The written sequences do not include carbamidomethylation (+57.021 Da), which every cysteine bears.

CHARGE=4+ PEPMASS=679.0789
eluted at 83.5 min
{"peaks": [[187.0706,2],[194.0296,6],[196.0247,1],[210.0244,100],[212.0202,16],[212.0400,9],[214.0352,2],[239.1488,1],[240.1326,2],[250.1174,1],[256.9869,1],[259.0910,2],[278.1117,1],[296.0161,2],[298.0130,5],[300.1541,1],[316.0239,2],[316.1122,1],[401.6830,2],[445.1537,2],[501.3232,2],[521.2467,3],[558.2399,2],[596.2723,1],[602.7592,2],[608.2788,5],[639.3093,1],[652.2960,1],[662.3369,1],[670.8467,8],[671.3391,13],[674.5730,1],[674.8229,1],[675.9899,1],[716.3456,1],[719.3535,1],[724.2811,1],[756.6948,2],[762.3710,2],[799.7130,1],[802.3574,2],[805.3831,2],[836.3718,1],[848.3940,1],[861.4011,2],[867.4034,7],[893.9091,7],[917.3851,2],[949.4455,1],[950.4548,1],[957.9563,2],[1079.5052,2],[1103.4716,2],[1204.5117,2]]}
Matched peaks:
| m/z | ion |
|---|---|
| 521.2467 | y5 |
| 608.2788 | y6 |
| 802.3574 | y8 |
| 401.6830 | y8^2 |
| 917.3851 | y9 |
| 1103.4716 | y10 |
| 1204.5117 | y11 |
| 602.7592 | y11^2 |
| 652.2960 | y12^2 |
| 716.3456 | y13^2 |
| 893.9091 | y16^2 |
| 596.2723 | y16^3 |
| 957.9563 | y17^2 |
| 719.3535 | y19^3 |
| 762.3710 | y20^3 |
| 805.3831 | y21^3 |
| 848.3940 | y22^3 |
| 867.4034 | y23^3 |
| 300.1541 | b3 |
| 558.2399 | b5 |
| 836.3718 | y15-H2O^2 |
| 949.4455 | y17-NH3^2 |
| 674.5730 | prec-H2O^4 |
| 674.8229 | prec-NH3^4 |
| 316.1122 | internal GEE |
| 445.1537 | internal GEEE |
Peptide candidates:
#1 IGEEEIQKPEEKVTWDGHSGSMAR	0.99
Molecular formula: C115H181N33O41S
Monoisotopic mass: 2712.2813 Da
Precursor mass error: +1.9 ppm
Share of listed intensity explained: 23%
Observed mass: 2712.286 Da

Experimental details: Organisms in this study: Homo sapiens and Mus musculus. Protein digestion was performed with trypsin. Instrument of acquisition: Q Exactive.